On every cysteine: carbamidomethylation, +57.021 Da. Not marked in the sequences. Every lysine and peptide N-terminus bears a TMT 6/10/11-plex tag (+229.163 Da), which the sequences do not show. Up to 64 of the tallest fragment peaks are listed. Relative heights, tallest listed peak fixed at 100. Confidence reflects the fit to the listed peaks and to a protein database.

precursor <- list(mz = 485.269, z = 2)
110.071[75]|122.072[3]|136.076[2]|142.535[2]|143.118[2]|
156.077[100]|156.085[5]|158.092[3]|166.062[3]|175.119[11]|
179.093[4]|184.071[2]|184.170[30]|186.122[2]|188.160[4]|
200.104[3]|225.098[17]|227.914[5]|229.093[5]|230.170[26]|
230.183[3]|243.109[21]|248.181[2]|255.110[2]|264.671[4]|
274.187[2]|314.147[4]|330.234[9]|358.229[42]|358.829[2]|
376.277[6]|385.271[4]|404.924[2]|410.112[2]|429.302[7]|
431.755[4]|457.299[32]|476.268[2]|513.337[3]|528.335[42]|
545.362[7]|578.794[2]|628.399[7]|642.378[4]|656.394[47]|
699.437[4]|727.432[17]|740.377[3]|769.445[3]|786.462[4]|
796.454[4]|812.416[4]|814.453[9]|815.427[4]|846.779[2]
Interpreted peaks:
- 156.077: y1 +H
- 243.109: y2 +S
- 314.147: y3 +A
- 358.229: b1 +Q
- 457.299: b2 +V
- 528.335: b3 +A
- 656.394: b4 +Q
- 727.432: b5 +A
- 225.098: y2-H2O
- 796.454: b6-H2O
- 330.234: a1
- 429.302: a2
- 628.399: a4
- 699.437: a5
- 476.268: precursor-H2O++
- 200.104: AQ internal
- 110.071: imm H
- 230.170: whole tag
Leading candidate: QVAQASH
Estimated probability: 98%
Calculated mass: 968.5242 Da
Backbone bonds with an ion: 6 of 6
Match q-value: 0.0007
Protein's organism: Homo sapiens
Neutral mass: 968.523 Da

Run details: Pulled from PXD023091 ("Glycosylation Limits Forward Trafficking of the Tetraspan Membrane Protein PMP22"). Sample organism: Homo sapiens. Experimental condition: strain: HEK293; material: cell lysate; treatment: anti-myc co-immunoprecipitation (PMP22 bait); extract: anti-myc immunoprecipitate; method: TMT 6-plex, MudPIT LC-MS/MS. enzyme=trypsin. Tandem mass spectra were obtained by HCD.